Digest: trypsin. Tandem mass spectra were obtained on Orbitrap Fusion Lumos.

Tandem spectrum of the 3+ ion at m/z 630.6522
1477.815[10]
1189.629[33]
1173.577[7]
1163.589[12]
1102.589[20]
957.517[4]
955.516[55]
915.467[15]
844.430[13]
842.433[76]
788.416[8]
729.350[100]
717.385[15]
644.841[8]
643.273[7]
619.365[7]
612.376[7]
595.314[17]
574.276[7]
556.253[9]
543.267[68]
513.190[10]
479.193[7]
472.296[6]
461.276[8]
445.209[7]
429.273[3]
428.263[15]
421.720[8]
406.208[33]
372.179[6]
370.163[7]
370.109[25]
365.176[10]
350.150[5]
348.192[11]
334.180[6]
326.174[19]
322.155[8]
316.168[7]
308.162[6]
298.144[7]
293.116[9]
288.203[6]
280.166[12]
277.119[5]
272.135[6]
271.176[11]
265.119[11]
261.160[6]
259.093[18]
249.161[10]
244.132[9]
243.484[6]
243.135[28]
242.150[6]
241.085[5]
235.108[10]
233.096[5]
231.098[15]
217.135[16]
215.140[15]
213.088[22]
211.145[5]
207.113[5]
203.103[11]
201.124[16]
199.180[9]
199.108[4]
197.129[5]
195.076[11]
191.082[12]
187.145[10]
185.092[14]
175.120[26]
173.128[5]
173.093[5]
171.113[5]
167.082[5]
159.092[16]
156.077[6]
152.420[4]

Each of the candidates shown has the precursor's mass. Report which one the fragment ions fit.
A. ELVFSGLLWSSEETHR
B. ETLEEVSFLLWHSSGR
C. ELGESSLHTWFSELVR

B, ETLEEVSFLLWHSSGR. Count of matched b and y ions: 3 for A, 14 for B and 2 for C.

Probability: 99%
Annotated peaks:
729.350 y6
842.433 y7
543.267 y5
955.516 y8
1189.629 y10
406.208 y4
243.135 int. LE
175.120 y1
213.088 b2-18
1102.589 y9
326.174 b3-18
259.093 int. EE
595.314 y10^2+
159.092 imm(W)
231.098 b2
215.140 int. TL
348.192 int. SFL
203.103 a2
365.176 y6^2+
187.145 int. TL-28
235.108 int. SF
461.276 int. SFLL
644.841 y11^2+
421.720 y7^2+
316.168 int. VSF-18
372.179 int. LEE
272.135 y5^2+
261.160 int. FL
334.180 int. VSF
207.113 int. SF-28
197.129 int. TL-18
241.085 int. EE-18